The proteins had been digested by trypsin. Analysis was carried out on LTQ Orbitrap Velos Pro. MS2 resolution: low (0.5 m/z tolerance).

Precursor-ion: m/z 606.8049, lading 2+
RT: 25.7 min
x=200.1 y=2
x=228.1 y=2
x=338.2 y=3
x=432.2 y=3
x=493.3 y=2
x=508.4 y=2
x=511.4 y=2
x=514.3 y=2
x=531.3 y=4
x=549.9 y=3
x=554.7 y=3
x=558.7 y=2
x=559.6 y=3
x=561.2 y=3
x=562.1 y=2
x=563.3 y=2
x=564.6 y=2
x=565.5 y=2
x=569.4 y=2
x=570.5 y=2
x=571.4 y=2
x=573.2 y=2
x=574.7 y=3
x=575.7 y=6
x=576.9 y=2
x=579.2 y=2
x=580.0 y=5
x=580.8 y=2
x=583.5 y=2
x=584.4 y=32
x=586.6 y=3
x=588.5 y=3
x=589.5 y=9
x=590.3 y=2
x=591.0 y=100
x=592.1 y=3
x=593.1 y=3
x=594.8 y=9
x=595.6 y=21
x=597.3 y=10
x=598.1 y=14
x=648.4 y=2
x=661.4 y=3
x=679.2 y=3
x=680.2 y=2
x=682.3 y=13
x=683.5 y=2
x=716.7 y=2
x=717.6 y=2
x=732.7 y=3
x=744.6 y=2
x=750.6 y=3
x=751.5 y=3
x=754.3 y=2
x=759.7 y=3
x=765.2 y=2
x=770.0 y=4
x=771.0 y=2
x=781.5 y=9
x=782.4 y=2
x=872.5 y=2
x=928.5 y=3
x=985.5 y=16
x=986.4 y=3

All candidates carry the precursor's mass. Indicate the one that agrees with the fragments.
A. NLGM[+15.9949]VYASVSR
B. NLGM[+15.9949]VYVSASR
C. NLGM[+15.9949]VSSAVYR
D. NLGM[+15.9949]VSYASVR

Choice C (NLGM[+15.9949]VSSAVYR). Series b and y, matched ions: 10 for A, 9 for B, 12 for C and 10 for D.

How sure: confident, 99%
Peak labels:
m/z 338.2: y2 +YR
m/z 682.3: y6
m/z 781.5: y7 +V
m/z 928.5: y8 +M[+15.9949]
m/z 985.5: y9 +G
m/z 493.3: y9++
m/z 549.9: y10++ +L
m/z 228.1: b2 +NL
m/z 432.2: b4 +GM[+15.9949]
m/z 531.3: b5 +V
m/z 200.1: a2
m/z 598.1: p-H2O++
m/z 683.5: y6 13C
m/z 782.4: y7 13C
m/z 986.4: y9 13C